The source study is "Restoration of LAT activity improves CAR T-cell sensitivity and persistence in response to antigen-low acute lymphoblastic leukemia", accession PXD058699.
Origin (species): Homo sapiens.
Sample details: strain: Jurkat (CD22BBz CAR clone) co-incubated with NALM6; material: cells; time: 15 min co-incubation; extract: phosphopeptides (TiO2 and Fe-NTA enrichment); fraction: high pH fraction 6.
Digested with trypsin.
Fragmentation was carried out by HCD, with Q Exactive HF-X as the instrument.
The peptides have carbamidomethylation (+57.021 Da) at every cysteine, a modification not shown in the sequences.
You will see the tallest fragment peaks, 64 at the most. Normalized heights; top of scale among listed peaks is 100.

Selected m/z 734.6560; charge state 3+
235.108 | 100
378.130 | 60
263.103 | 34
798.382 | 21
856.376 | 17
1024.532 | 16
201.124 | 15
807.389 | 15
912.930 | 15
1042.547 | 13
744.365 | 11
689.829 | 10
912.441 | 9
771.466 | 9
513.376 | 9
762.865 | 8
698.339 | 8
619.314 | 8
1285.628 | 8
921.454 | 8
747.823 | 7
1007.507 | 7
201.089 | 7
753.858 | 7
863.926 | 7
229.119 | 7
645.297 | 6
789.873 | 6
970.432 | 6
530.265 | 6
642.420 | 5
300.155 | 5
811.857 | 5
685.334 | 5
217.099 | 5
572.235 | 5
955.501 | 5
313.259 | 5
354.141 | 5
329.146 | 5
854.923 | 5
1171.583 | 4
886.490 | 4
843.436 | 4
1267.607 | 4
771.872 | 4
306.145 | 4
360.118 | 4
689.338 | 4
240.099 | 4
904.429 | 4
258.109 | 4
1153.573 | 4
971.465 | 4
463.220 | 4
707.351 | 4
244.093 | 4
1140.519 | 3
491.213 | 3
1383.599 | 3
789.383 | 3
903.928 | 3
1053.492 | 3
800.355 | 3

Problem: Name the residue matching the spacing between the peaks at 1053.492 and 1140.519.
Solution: The two peaks differ by 87.027; this matches serine (S), residue mass 87.032.

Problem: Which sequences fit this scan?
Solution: DFDIAEQNESS(ph)DEESLR(+6)K(+4)
Probability correct: 95%
Other possibilities: DFDIAEQNES(ph)SDEESLR(+6)K(+4) (5%)

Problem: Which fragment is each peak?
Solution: internal-AE 201.089 | internal-SL 201.124 | internal-DI 229.119 | a2 235.108 | internal-EQ-H2O 240.099 | internal-NE 244.093 | internal-EQ 258.109 | b2 263.103 | internal-DIA 300.155 | y2 313.259 | internal-AEQ 329.146 | b3-H2O 360.118 | b3 378.130 | a4 463.220 | b4 491.213 | y4 513.376 | y5 642.420 | y12-H3PO4++ 707.351 | y12-NH3++ 747.823 | y6 771.466 | y13-H3PO4++ 771.872 | y14-H3PO4++ 807.389 | y13-H2O++ 811.857 | y14++ 856.376 | y15-H3PO4++ 863.926 | y7 886.490 | y16++ 970.432 | y9-H3PO4 1042.547 | y8 1053.492 | y9 1140.519 | y10-H3PO4 1171.583 | y11-H3PO4 1285.628 | y11 1383.599